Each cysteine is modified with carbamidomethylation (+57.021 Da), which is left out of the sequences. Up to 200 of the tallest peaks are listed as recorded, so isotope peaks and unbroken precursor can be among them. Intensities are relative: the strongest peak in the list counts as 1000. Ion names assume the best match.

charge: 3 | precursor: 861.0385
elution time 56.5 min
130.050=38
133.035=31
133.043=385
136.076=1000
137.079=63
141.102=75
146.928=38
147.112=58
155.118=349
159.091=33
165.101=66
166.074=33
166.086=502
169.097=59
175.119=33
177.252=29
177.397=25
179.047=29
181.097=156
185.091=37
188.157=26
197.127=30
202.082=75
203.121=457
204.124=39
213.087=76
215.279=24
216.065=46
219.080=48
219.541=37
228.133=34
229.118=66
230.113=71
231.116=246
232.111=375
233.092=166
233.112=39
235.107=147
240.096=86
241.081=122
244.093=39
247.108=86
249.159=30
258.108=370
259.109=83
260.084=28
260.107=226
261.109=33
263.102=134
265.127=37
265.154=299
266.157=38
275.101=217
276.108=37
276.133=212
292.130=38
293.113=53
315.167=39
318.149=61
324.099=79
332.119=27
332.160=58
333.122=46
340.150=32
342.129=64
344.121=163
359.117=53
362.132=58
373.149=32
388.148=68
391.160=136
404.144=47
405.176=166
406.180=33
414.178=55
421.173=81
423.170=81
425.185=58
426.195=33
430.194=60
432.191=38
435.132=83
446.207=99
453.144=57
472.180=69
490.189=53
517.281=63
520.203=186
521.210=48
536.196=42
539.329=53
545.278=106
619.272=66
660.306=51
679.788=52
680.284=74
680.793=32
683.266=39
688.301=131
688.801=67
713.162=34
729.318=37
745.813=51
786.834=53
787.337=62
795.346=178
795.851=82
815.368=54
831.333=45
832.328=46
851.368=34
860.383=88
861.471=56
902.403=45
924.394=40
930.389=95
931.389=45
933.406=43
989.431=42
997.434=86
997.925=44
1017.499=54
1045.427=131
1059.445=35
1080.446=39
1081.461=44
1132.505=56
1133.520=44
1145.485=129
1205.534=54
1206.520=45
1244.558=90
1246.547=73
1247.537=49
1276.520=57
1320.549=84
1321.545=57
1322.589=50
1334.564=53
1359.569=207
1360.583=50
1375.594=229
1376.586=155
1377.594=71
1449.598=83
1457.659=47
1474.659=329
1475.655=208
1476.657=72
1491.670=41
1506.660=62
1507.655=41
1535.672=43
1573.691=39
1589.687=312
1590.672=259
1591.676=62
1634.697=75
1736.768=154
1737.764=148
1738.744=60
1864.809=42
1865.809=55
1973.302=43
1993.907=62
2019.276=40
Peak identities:
166.086  y1
265.154  y2
425.185  y3
1206.520  y9
1449.598  y11
231.116  b2
318.149  b3
432.191  b4
545.278  b5
660.306  b6
1132.505  b10
1246.547  b11
1375.594  b12
688.301  b12++
1474.659  b13
1589.687  b14
795.346  b14++
1736.768  b15
1864.809  b16
997.434  b17++
414.178  b4-H2O
729.318  b7-H2O
679.788  b12-NH3++
786.834  b14-NH3++
924.394  b16-NH3++
203.121  a2
517.281  a5
315.167  SNL internal
333.122  MSN internal
391.160  DFQ internal
405.176  FQE internal
421.173  QEY internal
423.170  YCV internal
430.194  SNLD internal
435.132  EYC-H2O internal
446.207  MSNL internal
453.144  EYC internal
520.203  DFQE internal
133.043  C(cam) immonium
136.076  Y immonium
137.079  Y immonium iso1
204.124  a2 iso1
266.157  y2 iso1
406.180  FQE internal iso1
521.210  DFQE internal iso1
680.284  b12-NH3++ iso1
688.801  b12++ iso1
787.337  b14-NH3++ iso1
795.851  b14++ iso1
1376.586  b12 iso1
1377.594  b12 iso2
1475.655  b13 iso1
1476.657  b13 iso2
1737.764  b15 iso1
1865.809  b16 iso1
Suggested sequence: VMSNLDSNRDNEVDFQEYCVF, probability 99%
Chemical formula: C109H161N29O40S2; Calculated mass: 2580.0897 Da; Matched intensity: 48%; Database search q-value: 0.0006; Source protein: Protein S100-A4 (S100a4, P07091); Position in protein: 58-78; Species: Mus musculus; Precursor neutral mass: 2580.094 Da; Peptide ends: one end was not made by the enzyme

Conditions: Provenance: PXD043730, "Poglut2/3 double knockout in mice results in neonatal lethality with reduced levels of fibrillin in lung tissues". Taxonomy: Mus musculus. Cleavage enzyme: trypsin. How were the spectra acquired? On Q Exactive, using HCD.